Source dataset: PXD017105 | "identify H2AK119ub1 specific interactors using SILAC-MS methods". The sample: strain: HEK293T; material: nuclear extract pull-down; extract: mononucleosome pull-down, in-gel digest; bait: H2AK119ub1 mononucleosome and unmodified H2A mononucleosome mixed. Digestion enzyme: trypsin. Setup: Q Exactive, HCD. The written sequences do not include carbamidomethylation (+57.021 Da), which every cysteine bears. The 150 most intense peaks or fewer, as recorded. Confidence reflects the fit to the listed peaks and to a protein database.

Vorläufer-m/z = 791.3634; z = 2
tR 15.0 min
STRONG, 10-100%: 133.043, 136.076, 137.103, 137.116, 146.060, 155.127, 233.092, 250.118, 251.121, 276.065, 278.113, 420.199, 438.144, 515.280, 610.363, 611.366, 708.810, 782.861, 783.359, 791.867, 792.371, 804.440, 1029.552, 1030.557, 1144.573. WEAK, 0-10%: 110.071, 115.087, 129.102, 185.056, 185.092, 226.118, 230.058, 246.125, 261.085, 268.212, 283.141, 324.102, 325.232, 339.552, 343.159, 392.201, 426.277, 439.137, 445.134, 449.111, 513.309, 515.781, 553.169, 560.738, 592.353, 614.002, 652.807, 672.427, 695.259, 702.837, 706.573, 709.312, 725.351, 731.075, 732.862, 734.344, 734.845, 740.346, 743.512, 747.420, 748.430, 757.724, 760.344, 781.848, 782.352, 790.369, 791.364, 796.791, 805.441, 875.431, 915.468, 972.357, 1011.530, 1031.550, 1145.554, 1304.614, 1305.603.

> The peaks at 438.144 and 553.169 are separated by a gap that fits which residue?
The two peaks differ by 115.025; this matches aspartate (D), residue mass 115.027.

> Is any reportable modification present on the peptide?
Yes. On the peptide: a heavy SILAC label on K14.

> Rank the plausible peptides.
NYCDPQGHPSTGLK[Label:13C(6)15N(2)], probability 99%

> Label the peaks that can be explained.
155.13 y1
268.21 y2
325.23 y3
426.28 y4
513.31 y5
610.36 y6
747.42 y7
804.44 y8
1029.55 y10
515.28 y10^2+
1144.57 y11
1304.61 y12
652.81 y12^2+
734.34 y13^2+
278.11 b2
438.14 b3
553.17 b4
972.36 b8
137.12 y1-18
592.35 y6-18
915.47 y9-17
1011.53 y10-18
261.09 b2-17
250.12 a2
782.35 precursor-18^2+
791.36 precursor^2+
185.09 PS internal
226.12 PQ internal
276.07 CD internal
283.14 PQG internal
324.10 YC internal
343.16 PSTG internal
420.20 PQGH internal
110.07 H immonium
133.04 C(cam) immonium
136.08 Y immonium
251.12 a2 13C
515.78 y10^2+ 13C
611.37 y6 13C
734.85 y13^2+ 13C
748.43 y7 13C
805.44 y8 13C
1030.56 y10 13C

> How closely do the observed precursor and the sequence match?
Theory gives m/z 791.3639; the error is then -0.7 ppm.